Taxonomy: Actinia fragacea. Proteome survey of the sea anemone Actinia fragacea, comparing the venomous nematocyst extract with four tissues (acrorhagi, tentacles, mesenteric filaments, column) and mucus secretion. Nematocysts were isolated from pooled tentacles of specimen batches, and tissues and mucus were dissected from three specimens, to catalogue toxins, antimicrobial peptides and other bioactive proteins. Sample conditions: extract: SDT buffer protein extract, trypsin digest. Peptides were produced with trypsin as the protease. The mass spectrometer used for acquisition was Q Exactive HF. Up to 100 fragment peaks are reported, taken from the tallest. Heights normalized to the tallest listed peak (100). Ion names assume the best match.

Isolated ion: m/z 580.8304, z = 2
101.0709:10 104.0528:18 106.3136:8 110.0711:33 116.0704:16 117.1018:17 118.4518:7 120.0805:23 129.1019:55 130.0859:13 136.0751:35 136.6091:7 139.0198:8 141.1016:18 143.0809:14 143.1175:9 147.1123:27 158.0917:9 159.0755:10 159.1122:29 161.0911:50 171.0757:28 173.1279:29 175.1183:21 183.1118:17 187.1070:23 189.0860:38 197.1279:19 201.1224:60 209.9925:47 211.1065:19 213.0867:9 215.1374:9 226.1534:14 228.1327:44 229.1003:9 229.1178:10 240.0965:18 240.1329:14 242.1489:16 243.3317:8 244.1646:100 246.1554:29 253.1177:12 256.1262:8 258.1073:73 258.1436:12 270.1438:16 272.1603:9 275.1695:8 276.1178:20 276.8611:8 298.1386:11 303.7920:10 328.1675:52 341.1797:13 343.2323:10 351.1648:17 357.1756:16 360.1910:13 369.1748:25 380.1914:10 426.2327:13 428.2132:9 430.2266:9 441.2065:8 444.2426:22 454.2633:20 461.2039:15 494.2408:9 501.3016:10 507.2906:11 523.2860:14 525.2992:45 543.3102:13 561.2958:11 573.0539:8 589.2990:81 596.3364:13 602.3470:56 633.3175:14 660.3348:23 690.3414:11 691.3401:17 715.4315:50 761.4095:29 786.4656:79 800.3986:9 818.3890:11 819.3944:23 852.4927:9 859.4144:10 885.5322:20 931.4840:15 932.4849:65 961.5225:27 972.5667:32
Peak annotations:
147.1123 y1 +K
244.1646 y2 +P
343.2323 y3 +V
501.3016 y5 +SA
602.3470 y6 +T
715.4315 y7 +L
786.4656 y8 +A
885.5322 y9 +V
972.5667 y10 +S
189.0860 b2 +TS
276.1178 b3 +S
129.1019 y1-H2O
130.0859 y1-NH3
226.1534 y2-H2O
171.0757 b2-H2O
258.1073 b3-H2O
357.1756 b4-H2O
428.2132 b5-H2O
161.0911 a2
240.1329 internal SVA-H2O
258.1436 internal SVA
Shortlist:
- TSSVALTSAVPK | 99%
Modified residues: none
Chemical formula: C50H89N13O18
Error: +1.2 ppm
Backbone bonds with an ion: 9 of 11
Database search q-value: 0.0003
Measured neutral mass: 1159.646 Da